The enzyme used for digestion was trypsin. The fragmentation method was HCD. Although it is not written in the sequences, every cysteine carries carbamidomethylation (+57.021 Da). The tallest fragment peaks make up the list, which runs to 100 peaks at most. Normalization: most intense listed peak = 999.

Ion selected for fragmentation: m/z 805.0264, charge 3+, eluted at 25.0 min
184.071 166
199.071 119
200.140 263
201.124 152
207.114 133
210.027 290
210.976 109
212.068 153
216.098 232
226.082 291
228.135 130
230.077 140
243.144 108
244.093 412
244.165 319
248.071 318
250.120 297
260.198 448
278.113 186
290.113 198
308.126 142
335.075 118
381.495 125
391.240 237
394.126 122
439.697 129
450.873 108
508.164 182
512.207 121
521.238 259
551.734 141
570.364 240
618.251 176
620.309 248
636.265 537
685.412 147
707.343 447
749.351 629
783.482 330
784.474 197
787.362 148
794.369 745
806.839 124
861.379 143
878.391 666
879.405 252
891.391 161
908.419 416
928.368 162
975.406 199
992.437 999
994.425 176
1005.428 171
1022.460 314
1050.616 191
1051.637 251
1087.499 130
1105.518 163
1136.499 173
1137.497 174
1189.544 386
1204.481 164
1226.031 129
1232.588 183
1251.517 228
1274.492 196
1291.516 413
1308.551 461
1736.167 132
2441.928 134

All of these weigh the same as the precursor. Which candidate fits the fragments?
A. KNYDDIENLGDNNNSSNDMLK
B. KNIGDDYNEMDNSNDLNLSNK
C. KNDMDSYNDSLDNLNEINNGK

Selected: A, KNYDDIENLGDNNNSSNDMLK.

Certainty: 99%
Fragment annotation: int. NL-CO = 200.140, int. EN-CO = 216.098, int. EN-H2O = 226.082, int. NL = 228.135, int. DN = 230.077, b(2) = 243.144, int. EN = 244.093, int. NY-CO = 250.120, y(2) = 260.198, int. NY = 278.113, y(3) = 391.240, int. YDD = 394.126, b(7)++ = 439.697, b(4) = 521.238, b(5)-H2O = 618.251, y(5) = 620.309, b(5) = 636.265, y(6) = 707.343, b(6) = 749.351, y(7) = 794.369, b(7) = 878.391, y(8)-NH3 = 891.391, y(8) = 908.419, b(8)-NH3 = 975.406, b(8) = 992.437, y(9)-NH3 = 1005.428, y(9) = 1022.460, b(9)-H2O = 1087.499, b(9) = 1105.518, y(10) = 1136.499, y(10) M+1 = 1137.497, y(11) = 1251.517, y(12)-NH3 = 1291.516, y(12) = 1308.551